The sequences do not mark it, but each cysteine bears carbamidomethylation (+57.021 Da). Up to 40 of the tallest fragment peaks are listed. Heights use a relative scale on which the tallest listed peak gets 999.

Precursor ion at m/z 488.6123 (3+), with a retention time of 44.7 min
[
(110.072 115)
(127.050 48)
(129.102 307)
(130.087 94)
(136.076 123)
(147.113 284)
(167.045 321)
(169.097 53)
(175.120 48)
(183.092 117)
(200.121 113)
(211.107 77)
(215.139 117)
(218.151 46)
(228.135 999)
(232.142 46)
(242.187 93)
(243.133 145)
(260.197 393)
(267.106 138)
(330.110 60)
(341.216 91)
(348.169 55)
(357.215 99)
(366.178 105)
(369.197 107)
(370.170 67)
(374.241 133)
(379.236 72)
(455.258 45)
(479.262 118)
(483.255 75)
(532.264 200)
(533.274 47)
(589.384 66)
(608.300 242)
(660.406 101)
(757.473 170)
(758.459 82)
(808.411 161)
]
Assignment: HEVLEVPASNIKK (0.98)
Organism: Streptococcus pneumoniae; Observed mass: 1462.815 Da; Stretches of unproven order: H1-E2, A8-K12
Peak assignments: 147.113 [y1+]; 660.406 [y6+]; 379.236 [y7++]; 267.106 [b2+]; 366.178 [b3+]; 479.262 [b4+]; 608.300 [b5+]; 129.102 [y1-H2O+]; 130.087 [y1-NH3+]; 348.169 [b3-H2O+]; 370.170 [int(PASN)]; 483.255 [int(PASNI)]; 110.072 [imm. H]

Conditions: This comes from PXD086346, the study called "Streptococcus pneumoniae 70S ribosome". organism=Streptococcus pneumoniae TIGR4. Recorded for this sample: strain: TIGR4; material: purified 70S ribosome; genotype: wild type; extract: in-gel trypsin digest, three gel slices. For digestion, trypsin was used. MS used: Q Exactive HF.